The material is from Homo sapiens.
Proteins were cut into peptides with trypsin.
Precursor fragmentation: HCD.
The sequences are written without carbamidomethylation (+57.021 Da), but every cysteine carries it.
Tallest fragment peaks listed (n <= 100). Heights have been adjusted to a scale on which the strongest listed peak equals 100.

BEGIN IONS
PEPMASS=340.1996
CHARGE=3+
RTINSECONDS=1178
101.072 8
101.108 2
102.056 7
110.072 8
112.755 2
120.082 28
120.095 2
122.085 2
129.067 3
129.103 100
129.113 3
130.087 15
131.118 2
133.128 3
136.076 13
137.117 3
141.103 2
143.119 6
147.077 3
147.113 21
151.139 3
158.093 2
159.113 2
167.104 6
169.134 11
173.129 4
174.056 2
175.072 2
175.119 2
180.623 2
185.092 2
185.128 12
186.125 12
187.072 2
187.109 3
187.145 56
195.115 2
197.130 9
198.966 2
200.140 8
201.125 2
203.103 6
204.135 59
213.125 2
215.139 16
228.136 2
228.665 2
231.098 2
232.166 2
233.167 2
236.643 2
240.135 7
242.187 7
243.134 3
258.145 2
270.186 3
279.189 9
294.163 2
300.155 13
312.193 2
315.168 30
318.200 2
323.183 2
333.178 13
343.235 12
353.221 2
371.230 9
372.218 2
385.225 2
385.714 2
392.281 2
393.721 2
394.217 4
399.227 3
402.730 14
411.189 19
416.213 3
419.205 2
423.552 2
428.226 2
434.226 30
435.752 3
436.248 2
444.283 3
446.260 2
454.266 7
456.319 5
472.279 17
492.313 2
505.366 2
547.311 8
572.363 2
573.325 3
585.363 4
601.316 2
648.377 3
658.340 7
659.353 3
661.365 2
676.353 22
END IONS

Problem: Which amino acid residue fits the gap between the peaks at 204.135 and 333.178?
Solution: The gap is 129.043, which matches glutamate (E), residue mass 129.043.

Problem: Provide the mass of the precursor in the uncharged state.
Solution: 1017.577 Da, calculated as (m/z − 1.00728) × 3.

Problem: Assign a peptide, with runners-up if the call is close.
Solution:
1. TLKEITEGK	very strong, 99%

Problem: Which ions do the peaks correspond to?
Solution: 129.103: y1-H2O | 204.135: y2 | 187.145: a2 | 434.226: y4 | 315.168: y3-H2O | 676.353: y6 | 147.113: y1 | 472.279: b4 | 215.139: b2 | 130.087: y1-NH3 | 402.730: y7++ | 333.178: y3 | 343.235: b3 | 186.125: y2-H2O | 197.130: b2-H2O | 371.230: int. LKE | 547.311: y5 | 102.056: Imm-E | 454.266: b4-H2O | 658.340: y6-H2O | 242.187: int. LK | 240.135: int. KE-H2O | 203.103: int. TE-CO | 585.363: b5 | 394.217: y7-NH3++ | 444.283: a4 | 187.109: y2-NH3 | 243.134: int. EI | 416.213: y4-H2O | 399.227: b7-H2O++ | 258.145: int. KE | 101.108: Imm-K | 231.098: int. TE | 393.721: y7-H2O++ | 353.221: int. LKE-H2O | 428.226: b8-NH3++ | 236.643: b4++ | 187.072: int. EG

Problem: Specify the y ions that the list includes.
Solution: y1, y2, y3, y4, y5, y6 and y7.

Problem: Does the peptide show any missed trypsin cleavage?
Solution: The missed-cleavage count is 1, with no cut after K3.